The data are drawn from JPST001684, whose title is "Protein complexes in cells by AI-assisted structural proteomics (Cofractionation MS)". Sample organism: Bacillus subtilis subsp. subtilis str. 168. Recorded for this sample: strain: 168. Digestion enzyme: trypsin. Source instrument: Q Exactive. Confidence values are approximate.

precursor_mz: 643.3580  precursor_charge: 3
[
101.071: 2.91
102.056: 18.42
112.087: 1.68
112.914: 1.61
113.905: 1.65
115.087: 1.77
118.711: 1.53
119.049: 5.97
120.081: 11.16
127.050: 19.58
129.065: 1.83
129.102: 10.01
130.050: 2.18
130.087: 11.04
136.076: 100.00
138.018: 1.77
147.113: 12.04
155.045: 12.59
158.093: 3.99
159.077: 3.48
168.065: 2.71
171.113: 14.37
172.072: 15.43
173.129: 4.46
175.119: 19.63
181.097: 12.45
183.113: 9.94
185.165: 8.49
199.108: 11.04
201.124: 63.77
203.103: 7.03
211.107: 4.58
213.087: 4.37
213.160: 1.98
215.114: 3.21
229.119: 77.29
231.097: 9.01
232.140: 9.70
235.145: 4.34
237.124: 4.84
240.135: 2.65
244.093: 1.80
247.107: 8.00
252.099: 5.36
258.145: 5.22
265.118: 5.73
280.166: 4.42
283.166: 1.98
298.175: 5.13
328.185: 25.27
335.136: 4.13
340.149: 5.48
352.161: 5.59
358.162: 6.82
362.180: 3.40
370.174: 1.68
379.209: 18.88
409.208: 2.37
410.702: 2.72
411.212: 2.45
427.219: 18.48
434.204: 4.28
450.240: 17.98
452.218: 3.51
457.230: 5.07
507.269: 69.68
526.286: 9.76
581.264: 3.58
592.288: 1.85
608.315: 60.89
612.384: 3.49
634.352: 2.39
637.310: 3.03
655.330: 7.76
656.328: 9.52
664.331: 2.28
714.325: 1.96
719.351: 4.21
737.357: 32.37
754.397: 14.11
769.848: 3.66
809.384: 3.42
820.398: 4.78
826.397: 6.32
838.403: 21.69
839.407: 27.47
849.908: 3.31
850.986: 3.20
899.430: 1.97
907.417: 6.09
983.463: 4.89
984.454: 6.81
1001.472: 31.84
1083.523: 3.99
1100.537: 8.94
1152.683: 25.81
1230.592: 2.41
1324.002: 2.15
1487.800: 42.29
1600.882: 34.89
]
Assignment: DLVIGYDSPLSRPLNLR (confidence 0.90)
Theoretical neutral mass: 1927.0527 Da
Precursor mass error: -0.3 ppm
Bond coverage: 6 of 16
From protein: Uncharacterized ABC transporter ATP-binding protein YfmM (yfmM, O34512)
Position in protein: 330-346
Organism: Bacillus subtilis
Fragment ions:
imm. Y: 136.076
b2: 229.119
a2: 201.124
y13: 1487.800
y14: 1600.882
y10: 1152.683
b3: 328.185
y1: 175.119
int(SPL): 298.175
b2-H2O: 211.107
int(SPL-H2O): 280.166
y1-NH3: 158.093
y5: 612.384
imm. R-NH3: 112.087